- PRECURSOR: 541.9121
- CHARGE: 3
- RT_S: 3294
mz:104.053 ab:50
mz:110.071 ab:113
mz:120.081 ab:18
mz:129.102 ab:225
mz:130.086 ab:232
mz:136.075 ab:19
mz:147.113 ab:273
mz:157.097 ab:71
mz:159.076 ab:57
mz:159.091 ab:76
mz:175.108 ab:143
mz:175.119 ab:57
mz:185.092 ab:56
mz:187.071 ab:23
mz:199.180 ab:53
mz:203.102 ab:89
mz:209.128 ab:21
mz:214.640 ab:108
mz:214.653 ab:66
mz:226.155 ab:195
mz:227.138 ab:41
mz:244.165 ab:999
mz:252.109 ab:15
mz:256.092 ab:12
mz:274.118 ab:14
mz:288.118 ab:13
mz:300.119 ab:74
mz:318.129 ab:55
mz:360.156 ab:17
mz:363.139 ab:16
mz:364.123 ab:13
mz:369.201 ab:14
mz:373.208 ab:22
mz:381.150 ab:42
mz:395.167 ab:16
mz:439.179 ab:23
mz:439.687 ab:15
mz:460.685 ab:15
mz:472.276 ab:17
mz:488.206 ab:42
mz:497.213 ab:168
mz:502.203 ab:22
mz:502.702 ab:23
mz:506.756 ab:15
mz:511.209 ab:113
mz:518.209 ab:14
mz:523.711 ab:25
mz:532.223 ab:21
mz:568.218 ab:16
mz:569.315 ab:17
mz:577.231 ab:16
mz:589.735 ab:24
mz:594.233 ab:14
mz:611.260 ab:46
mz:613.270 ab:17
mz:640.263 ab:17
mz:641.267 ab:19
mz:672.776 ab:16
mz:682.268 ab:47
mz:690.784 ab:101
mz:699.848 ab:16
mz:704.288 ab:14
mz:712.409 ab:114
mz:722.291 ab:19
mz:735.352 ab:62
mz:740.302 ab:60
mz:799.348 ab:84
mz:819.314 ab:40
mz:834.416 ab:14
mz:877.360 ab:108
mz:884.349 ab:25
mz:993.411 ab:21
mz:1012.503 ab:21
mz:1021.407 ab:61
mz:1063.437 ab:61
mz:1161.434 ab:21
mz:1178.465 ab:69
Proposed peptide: TTDWHENHMLDPK (high, 99%)
Modified residues: none | Molecular formula: C70H102N20O23S | Theoretical neutral mass: 1622.7147 Da | Intensity explained: 64% | Bonds covered: 8 of 12 | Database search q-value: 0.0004 | Observed mass: 1622.714 Da
Peak annotations: 104.053 immonium M | 110.071 immonium H | 129.102 y1-H2O | 130.086 y1-NH3 | 147.113 y1 | 159.091 immonium W | 175.108 a2 | 185.092 b2-H2O | 203.102 b2 | 226.155 y2-H2O | 227.138 y2-NH3 | 244.165 y2 | 252.109 int(NH) | 300.119 b3-H2O | 318.129 b3 | 360.156 int(MLD) | 363.139 int(HEN-H2O) | 381.150 int(HEN) | 472.276 y4 | 502.203 b8-H2O(2+) | 502.702 b8-H2O(2+) 13C | 511.209 b8(2+) | 518.209 int(HENH) | 568.218 b9-NH3(2+) | 613.270 a5 | 641.267 b5 | 682.268 b11-NH3(2+) | 690.784 b11(2+) | 884.349 b7 | 993.411 a8 | 1021.407 b8

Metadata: The protease used was trypsin.